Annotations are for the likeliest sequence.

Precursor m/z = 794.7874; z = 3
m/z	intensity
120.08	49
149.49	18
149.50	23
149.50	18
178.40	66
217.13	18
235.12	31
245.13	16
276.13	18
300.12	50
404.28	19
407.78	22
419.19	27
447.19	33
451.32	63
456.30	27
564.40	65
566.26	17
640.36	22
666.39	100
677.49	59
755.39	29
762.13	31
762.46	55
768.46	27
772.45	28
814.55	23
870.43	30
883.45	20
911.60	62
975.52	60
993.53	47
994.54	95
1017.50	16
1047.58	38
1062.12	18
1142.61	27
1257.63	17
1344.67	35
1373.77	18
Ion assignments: 120.08 -> immonium F, 404.28 -> b1, 407.78 -> y4(2+), 451.32 -> y1, 456.30 -> y5(2+), 564.40 -> y2, 677.49 -> y3, 762.13 -> p-98(3+), 762.46 -> p-98(3+) iso1, 772.45 -> b5-98, 814.55 -> y4, 870.43 -> b5, 911.60 -> y5, 1017.50 -> b6, 1047.58 -> b7-98, 1373.77 -> b10-98
Best hit: [TMTpro]-VLS[Phospho]GEFQIVNPHLLK[TMTpro] - secure, 99%
Modified residues: a TMTpro tag on the N-terminus, phosphorylation on S3 and a TMTpro tag on K15; Calculated monoisotopic mass: 2381.3369 Da; Mass error: +1.4 ppm; Explained intensity: 42%; Bond coverage: 8 of 14; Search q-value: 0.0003; Source protein: Ribonucleoside-diphosphate reductase large subunit (RRM1, P23921); Protein positions: 629-643; Protein's organism: Homo sapiens

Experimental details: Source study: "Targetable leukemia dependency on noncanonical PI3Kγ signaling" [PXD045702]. The sample originates from Homo sapiens. Sample details: extract: phosphopeptide enrichment (Fe-NTA). Proteins were proteolysed with trypsin. Instrument: Orbitrap Fusion Lumos, HCD.